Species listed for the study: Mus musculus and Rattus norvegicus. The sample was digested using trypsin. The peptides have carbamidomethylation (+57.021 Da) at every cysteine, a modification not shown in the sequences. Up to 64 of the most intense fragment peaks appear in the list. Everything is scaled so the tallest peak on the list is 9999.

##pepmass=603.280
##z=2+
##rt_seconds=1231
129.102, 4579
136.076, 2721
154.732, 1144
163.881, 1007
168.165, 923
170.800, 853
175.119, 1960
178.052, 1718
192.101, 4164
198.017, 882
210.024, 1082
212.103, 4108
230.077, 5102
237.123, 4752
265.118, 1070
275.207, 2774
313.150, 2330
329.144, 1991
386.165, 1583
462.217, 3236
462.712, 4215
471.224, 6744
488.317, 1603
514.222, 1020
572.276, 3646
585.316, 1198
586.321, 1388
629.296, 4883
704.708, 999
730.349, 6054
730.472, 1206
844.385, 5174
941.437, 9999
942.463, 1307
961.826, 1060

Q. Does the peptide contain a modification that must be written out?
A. Modifications to report: none.

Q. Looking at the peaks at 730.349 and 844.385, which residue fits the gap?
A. The observed gap, 114.036, agrees with the residue mass of asparagine (N), 114.043.

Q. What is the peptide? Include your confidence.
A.
#1 YTPNTGPNADR | 99%

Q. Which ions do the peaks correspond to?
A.
y9: 941.437
y9++: 471.224
y7: 730.349
y8: 844.385
y6: 629.296
a2: 237.123
y9-NH3++: 462.712
PN internal: 212.103
y5: 572.276
y9-H2O++: 462.217
Imm-Y: 136.076
TPN internal: 313.150
y1: 175.119
b2: 265.118

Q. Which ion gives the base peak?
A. That's y9 at m/z 941.437, in other words the last 9 residues (PNTGPNADR), charge 1+.

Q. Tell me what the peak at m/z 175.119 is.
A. m/z 175.119 is identified as y1, representing the last residue (R), charge 1+.

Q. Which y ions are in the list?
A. y1, y5, y6, y7, y8 and y9.